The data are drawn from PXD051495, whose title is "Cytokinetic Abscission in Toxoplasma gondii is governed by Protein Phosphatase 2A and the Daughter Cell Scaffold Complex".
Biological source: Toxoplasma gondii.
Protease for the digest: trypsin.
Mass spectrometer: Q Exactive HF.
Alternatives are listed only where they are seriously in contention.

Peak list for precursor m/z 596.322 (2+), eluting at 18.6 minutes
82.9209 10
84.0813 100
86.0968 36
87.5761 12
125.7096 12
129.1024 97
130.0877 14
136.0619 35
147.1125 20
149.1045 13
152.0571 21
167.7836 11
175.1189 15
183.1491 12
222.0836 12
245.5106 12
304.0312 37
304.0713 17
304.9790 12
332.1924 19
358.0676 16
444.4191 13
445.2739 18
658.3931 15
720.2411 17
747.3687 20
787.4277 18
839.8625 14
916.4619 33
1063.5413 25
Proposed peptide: KFEEAAALNAK
Certainty: 99%
Share of listed intensity explained: 59%
Protein match: Ran binding family protein 1, putative (TGME49_293340, A0A125YKE2)
Location: 172-182
Order taken from the database: N9-A10
What each peak is:
  147.1125 y1
  332.1924 y3
  445.2739 y4
  658.3931 y7
  787.4277 y8
  916.4619 y9
  1063.5413 y10
  747.3687 b7
  129.1024 y1-H2O
  130.0877 y1-NH3
  84.0813 immonium K-NH3
  86.0968 immonium L/I